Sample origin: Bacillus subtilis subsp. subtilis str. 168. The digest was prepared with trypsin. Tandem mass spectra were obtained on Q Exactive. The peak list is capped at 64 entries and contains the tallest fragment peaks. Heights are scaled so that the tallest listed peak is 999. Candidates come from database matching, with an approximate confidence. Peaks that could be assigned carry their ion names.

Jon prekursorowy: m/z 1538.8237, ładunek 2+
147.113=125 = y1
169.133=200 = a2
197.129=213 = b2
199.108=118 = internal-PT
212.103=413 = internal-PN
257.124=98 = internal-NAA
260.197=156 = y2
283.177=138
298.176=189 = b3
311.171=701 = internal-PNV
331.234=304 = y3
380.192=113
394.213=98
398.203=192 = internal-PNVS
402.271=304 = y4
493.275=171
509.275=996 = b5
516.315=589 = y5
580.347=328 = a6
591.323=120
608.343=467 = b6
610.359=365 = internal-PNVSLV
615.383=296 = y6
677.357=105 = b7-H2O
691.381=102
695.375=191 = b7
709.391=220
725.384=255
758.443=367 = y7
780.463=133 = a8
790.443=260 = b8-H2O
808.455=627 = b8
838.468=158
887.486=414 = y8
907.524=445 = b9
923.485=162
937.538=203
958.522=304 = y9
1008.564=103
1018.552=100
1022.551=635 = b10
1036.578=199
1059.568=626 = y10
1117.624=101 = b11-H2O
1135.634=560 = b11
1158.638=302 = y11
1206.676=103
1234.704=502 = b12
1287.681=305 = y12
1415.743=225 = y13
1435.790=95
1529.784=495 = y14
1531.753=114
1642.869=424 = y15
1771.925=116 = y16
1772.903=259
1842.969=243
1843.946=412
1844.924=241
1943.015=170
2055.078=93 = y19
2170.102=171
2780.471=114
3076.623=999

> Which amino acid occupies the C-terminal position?
Lysine, i.e. K.

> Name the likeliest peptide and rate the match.
VPTPNVSLVDLVAELNQEVTAEE[Methyl]VNAALK (fairly high)

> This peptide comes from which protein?
Glyceraldehyde-3-phosphate dehydrogenase 1 (gapA, P09124), residues 234 to 262.

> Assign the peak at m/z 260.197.
The ion observed at m/z 260.197 is y2. It represents the last 2 residues (LK), charge 1+.

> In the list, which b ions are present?
b2, b3, b5, b6, b7, b8, b9, b10, b11 and b12.

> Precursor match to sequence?
Error in ppm: -0.4 (calculated m/z 1538.8243).